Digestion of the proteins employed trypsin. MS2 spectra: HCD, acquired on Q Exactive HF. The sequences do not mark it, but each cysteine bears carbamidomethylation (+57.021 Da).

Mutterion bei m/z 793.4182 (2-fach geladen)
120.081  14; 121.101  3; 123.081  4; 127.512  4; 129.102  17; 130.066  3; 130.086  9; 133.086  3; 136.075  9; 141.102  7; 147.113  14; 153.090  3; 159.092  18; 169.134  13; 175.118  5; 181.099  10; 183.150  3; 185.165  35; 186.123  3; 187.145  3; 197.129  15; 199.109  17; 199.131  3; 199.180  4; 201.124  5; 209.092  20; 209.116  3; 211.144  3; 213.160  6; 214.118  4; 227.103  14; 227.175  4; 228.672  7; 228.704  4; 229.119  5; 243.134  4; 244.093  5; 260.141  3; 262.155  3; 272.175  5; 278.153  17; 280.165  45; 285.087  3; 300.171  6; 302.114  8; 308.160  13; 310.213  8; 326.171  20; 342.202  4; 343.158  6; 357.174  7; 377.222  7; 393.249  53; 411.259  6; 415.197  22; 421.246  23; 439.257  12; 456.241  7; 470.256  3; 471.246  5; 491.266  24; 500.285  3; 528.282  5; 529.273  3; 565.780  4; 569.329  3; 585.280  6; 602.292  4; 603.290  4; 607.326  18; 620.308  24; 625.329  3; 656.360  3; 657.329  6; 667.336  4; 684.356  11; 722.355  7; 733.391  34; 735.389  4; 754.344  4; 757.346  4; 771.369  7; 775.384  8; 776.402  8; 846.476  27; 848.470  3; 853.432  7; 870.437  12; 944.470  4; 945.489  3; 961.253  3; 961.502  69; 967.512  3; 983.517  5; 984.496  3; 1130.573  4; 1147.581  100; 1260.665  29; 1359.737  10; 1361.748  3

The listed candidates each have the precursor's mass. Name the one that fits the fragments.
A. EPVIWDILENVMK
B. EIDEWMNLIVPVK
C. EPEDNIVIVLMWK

It's A: EPVIWDILENVMK. A count of matched b and y ions gives 15 for A, 2 for B and 3 for C.

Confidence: 0.99
Peak identities:
  1147.581 y(9)
  961.502 y(8)
  185.165 VI-CO internal
  733.391 y(6)
  1260.665 y(10)
  846.476 y(7)
  620.308 y(5)
  491.266 y(4)
  421.246 b(4)-H2O
  415.197 IWD internal
  209.092 b(2)-H2O
  326.171 b(3)
  607.326 b(5)-H2O
  159.092 imm. W
  199.109 a(2)
  278.153 y(2)
  129.102 y(1)-H2O
  197.129 PV internal
  227.103 b(2)
  147.113 y(1)
  308.160 b(3)-H2O
  169.134 PV-CO internal
  439.257 b(4)
  1359.737 y(11)
  130.086 y(1)-NH3
  302.114 WD internal
  310.213 PVI internal
  377.222 y(3)
  722.355 b(6)-H2O
  300.171 IW internal
  411.259 a(4)
  213.160 VI internal
  229.119 DI internal
  201.124 DI-CO internal
  272.175 IW-CO internal
  244.093 EN internal
  528.282 IWDI internal
  471.246 DILE internal
  214.118 NV internal
  342.202 DIL internal
  565.780 y(9)-NH3++
  243.134 LE internal
  602.292 y(5)-H2O
  227.175 IL internal
  199.180 IL-CO internal
  944.470 y(8)-NH3
  260.141 y(2)-H2O
  625.329 b(5)
  186.123 NV-CO internal